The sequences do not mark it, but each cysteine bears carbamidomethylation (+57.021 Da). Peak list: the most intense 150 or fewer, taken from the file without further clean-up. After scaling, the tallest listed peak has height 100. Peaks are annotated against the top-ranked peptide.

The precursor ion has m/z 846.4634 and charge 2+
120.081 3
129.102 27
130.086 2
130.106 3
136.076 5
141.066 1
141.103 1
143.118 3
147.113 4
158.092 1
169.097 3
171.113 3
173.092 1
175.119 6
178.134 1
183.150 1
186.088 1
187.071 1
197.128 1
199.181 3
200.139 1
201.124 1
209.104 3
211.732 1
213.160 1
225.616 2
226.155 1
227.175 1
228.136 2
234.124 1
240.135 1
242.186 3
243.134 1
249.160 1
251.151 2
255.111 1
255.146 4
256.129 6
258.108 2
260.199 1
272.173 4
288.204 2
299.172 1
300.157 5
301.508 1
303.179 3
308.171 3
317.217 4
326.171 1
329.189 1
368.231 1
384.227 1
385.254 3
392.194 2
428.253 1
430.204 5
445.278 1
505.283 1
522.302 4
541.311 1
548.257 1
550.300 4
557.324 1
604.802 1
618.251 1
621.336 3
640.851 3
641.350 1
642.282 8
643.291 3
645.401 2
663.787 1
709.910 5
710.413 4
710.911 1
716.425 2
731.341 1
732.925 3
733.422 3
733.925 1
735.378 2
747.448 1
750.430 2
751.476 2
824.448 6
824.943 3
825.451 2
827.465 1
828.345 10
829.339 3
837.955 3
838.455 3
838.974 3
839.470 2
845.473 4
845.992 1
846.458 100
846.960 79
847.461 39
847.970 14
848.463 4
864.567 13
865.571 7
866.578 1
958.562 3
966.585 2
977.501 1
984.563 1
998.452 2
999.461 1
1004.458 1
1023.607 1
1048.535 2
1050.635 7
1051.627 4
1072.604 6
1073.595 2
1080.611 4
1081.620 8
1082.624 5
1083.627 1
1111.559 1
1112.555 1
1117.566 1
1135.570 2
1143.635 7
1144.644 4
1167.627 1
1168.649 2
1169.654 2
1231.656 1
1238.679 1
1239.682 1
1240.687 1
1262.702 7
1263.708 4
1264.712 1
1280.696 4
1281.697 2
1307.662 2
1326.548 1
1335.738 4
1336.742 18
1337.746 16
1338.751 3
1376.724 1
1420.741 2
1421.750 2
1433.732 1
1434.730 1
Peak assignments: y(1)+ at 175.119; y(2)+ at 272.173; y(3)+ at 385.254; y(7)+ at 751.476; y(8)+ at 864.567; y(10)+ at 1050.635; y(12)+ at 1262.702; y(13)++ at 709.910; b(4)+ at 430.204; b(6)+ at 642.282; b(8)+ at 828.345; b(10)+ at 998.452; b(11)++ at 548.257; b(12)++ at 604.802; b(13)+ at 1307.662; b(14)+ at 1420.741; y(1)-NH3+ at 158.092; y(2)-NH3+ at 255.146; y(3)-NH3+ at 368.231; b(2)-H2O+ at 141.066; prec-NH3++ at 837.955; prec++ at 846.458; ADL internal at 300.157; y(13)++ M+1 at 710.413; y(13)++ M+2 at 710.911; prec-NH3++ M+1 at 838.455; prec++ M+1 at 846.960; prec++ M+2 at 847.461; y(8)+ M+1 at 865.571; y(8)+ M+2 at 866.578; b(10)+ M+1 at 999.461; y(12)+ M+1 at 1263.708; y(12)+ M+2 at 1264.712; b(14)+ M+1 at 1421.750
Candidate sequences:
#1 TGDRPDADLGPIVLPR (0.99)
PTMs: none | Formula: C73H122N22O24 | Theoretical neutral mass: 1690.9002 Da | Error: +7.1 ppm | Matched intensity: 52% | Bonds covered: 11 of 15 | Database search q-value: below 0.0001

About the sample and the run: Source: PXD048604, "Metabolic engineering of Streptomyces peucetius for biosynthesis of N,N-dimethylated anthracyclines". The sample analysed here came from Streptomyces peucetius subsp. caesius. Digestion was done with trypsin. Spectra were acquired by HCD fragmentation; the instrument was Q Exactive HF.